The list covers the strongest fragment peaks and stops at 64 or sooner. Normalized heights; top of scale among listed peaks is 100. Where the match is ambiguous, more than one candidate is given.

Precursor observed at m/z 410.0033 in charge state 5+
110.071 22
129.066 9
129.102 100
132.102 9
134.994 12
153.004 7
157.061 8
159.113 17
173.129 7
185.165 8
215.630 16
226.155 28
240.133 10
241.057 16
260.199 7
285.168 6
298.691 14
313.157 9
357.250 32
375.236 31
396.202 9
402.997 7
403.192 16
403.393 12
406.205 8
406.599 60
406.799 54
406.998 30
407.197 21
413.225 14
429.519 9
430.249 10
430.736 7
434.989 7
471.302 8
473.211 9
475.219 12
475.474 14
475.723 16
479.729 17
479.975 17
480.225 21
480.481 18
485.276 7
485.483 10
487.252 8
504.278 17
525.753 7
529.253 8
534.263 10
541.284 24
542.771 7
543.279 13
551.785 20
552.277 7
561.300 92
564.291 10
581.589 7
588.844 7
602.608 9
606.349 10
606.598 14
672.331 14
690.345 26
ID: KGEKEEEDKDDEEKPKI [0.90]
Chemical formula: C85H140N22O36
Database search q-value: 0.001
Observed mass: 2044.980 Da
Order not fixed by the main ion series: K1-E7, D10-K14
Peak labels: y1+ (132.10); y2+ (260.20); y5-H2O++ (298.69); y3+ (357.25); y10+++ (406.21); prec-NH3^5 (406.60); prec-NH3^5 isotope (406.80); prec-NH3^5 2nd isotope (407.00); prec-NH3^5 3rd isotope (407.20); b8++ (473.21); y8++ (487.25); y9-NH3++ (542.77)

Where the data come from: Species in the dataset: Escherichia coli and Homo sapiens. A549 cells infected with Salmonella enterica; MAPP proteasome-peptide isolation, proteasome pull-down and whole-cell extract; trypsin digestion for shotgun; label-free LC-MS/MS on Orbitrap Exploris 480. Conditions of this sample: strain: A549; material: cells. No protease digestion was performed before the peptides were measured. These are HCD spectra acquired on Orbitrap Exploris 480.